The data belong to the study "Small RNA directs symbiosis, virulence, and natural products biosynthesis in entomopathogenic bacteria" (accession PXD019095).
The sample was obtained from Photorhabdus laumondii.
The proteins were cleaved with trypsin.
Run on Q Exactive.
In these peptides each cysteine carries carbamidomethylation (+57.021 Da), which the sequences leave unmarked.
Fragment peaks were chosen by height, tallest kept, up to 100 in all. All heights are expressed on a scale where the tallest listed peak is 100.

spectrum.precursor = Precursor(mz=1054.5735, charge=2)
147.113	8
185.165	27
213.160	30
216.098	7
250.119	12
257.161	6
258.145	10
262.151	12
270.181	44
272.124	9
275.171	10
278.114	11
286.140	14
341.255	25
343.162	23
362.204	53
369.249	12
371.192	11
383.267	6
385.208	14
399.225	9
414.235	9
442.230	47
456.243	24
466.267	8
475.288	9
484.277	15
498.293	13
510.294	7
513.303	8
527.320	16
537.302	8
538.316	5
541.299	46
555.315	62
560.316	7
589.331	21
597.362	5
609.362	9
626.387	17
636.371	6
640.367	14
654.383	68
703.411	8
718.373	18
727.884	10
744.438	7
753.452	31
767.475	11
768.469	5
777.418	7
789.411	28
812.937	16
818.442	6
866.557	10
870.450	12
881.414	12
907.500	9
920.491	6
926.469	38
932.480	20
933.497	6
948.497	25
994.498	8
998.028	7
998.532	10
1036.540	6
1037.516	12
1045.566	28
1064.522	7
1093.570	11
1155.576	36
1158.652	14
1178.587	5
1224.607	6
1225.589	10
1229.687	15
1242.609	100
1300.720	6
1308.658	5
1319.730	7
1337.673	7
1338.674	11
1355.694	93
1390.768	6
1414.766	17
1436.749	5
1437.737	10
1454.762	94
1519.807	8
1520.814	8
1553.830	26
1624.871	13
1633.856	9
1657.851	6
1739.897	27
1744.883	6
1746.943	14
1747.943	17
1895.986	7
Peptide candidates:
1. IVGVDAVVLSTQHAENISQK - confident
Formula: C91H154N26O31; Mass error: +2.4 ppm; Protein match: S-adenosylmethionine synthase (metK, Q7N119); Position in protein: 178-197; Species: Photorhabdus laumondii; Order not fixed by the main ion series: T11-Q12
Peak identities: 147.11 -> y1, 185.17 -> a2, 213.16 -> b2, 216.10 -> int(SQ), 257.16 -> y2-H2O, 258.15 -> y2-NH3, 270.18 -> b3, 272.12 -> int(GVD), 275.17 -> y2, 286.14 -> int(VDA), 341.26 -> a4, 343.16 -> int(GVDA), 362.20 -> y3, 369.25 -> b4, 371.19 -> int(VGVD), 383.27 -> int(AVVL), 385.21 -> int(VDAV), 466.27 -> b5-H2O, 475.29 -> y4, 484.28 -> b5, 527.32 -> a6, 537.30 -> b6-H2O, 555.32 -> b6, 589.33 -> y5, 626.39 -> a7, 636.37 -> b7-H2O, 654.38 -> b7, 718.37 -> y6, 727.88 -> y13++, 753.45 -> b8, 777.42 -> y14++, 789.41 -> y7, 812.94 -> y15++, 870.45 -> y16++, 926.47 -> y8, 948.50 -> y18++, 998.03 -> y19++, 998.53 -> y19++ isotope, 1045.57 -> precursor-H2O++, 1155.58 -> y10, 1224.61 -> y11-H2O, 1225.59 -> y11-NH3, 1242.61 -> y11, 1319.73 -> b13, 1337.67 -> y12-H2O, 1338.67 -> y12-NH3, 1355.69 -> y12, 1390.77 -> b14, 1436.75 -> y13-H2O, 1437.74 -> y13-NH3, 1454.76 -> y13, 1519.81 -> b15, 1520.81 -> b15 isotope, 1553.83 -> y14, 1624.87 -> y15, 1633.86 -> b16, 1739.90 -> y16, 1746.94 -> b17, 1747.94 -> b17 isotope, 1895.99 -> y18
Another precursor seems to contribute: NYSSGGEGGAALINDQSLISR, charge 2, m/z 1055.02; its peaks: 262.15 -> y2, 278.11 -> b2, 703.41 -> y6, 818.44 -> y7, 932.48 -> y8, 1158.65 -> y10, 1229.69 -> y11, 1300.72 -> y12, 1414.77 -> y14, 1657.85 -> y17, 1744.88 -> y18